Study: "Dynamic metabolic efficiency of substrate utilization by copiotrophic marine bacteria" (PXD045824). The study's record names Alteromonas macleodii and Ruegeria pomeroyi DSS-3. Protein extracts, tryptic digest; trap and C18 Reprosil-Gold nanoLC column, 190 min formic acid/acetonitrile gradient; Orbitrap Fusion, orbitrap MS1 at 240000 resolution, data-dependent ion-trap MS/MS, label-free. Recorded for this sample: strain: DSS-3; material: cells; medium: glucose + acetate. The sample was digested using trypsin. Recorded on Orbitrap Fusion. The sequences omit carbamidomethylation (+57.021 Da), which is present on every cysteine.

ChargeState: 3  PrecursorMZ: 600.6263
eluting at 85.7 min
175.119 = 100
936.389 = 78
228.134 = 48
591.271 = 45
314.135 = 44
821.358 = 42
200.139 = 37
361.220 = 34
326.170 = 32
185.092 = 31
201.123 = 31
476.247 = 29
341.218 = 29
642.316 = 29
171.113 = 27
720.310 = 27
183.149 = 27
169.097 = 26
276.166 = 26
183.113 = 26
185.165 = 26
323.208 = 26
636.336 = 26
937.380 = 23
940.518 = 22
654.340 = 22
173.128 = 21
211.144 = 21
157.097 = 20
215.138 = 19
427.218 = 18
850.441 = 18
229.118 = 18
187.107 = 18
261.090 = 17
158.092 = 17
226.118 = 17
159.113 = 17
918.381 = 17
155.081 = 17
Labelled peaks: y(1) (175.119); y(3) (361.220); y(4) (476.247); y(5) (591.271); y(6) (720.310); y(7) (821.358); y(8) (936.389); b(2) (228.134); b(3) (341.218); b(6) (654.340); y(1)-NH3 (158.092); y(8)-H2O (918.381); b(3)-H2O (323.208); b(6)-H2O (636.336); a(2) (200.139); int. SV-CO (159.113); int. SV-H2O (169.097); int. IP-CO (183.149); int. SV (187.107); int. LD-CO (201.123); int. IP (211.144); int. LD (229.118); int. PTD (314.135); int. DPL (326.170); int. IPTD (427.218)
Candidate peptides:
- QVIPTDPLDTEDDSVR - 0.99
Modifications: none | Monoisotopic mass: 1798.8585 Da | Share of listed intensity explained: 71% | Bonds covered: 10 of 15